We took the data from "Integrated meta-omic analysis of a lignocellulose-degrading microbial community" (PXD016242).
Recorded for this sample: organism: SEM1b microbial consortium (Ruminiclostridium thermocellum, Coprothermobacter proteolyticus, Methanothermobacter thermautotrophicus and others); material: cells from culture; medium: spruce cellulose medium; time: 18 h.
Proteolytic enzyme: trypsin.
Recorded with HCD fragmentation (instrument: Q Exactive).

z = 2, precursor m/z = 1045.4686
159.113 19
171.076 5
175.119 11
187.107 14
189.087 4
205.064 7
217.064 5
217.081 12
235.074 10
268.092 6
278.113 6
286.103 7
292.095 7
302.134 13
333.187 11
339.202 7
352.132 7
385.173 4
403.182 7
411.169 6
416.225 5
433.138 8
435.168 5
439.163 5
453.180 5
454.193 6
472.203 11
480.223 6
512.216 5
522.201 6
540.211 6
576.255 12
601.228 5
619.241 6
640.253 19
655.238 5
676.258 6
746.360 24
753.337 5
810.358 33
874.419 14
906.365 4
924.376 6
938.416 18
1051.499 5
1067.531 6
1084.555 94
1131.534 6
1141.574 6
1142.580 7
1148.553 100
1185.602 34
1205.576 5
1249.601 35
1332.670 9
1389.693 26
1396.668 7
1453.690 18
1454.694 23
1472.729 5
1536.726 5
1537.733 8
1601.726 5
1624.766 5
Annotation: 1148.553 y10; 1084.555 y10-CH4SO; 1249.601 y11; 1185.602 y11-CH4SO; 810.358 y7; 1389.693 y13-CH4SO; 746.360 y7-CH4SO; 1454.694 y13 iso1; 159.113 a2; 640.253 y5; 1453.690 y13; 938.416 y8; 874.419 y8-CH4SO; 187.107 b2; 302.134 b3; 217.081 int DT; 576.255 y5-CH4SO; 333.187 y3; 472.203 b5-H2O; 175.119 y1; 235.074 int SM[Oxidation]; 1332.670 y12-CH4SO; 1537.733 y14-CH4SO iso1; 403.182 b4; 352.132 int M[Oxidation]GF; 205.064 int M[Oxidation]G; 292.095 int SM[Oxidation]G; 1396.668 y12; 339.202 int PLQ; 1131.534 y10-NH3; 480.223 y4; 676.258 b7-H2O; 619.241 b6-H2O; 924.376 b9-H2O; 1536.726 y14-CH4SO; 439.163 int SM[Oxidation]GF; 171.076 int TS-H2O; 416.225 y4-CH4SO; 753.337 y6; 1051.499 y9; 453.180 int M[Oxidation]GFT; 217.064 int SM[Oxidation]-H2O; 385.173 b4-H2O; 189.087 int TS
Possible sequences:
#1 SVDTSM[Oxidation]GFTPLQGLC[Carbamidomethyl]M[Oxidation]GTR | 99%
Modifications: oxidation on M6, carbamidomethylation on C15 and oxidation on M16
Molecular formula: C85H140N24O31S3
Mass error: -2.5 ppm
Explained intensity: 86%
Protein match: Acetate kinase (ackA, O52594)
Taxon: Acetivibrio thermocellus
Measured neutral mass: 2088.923 Da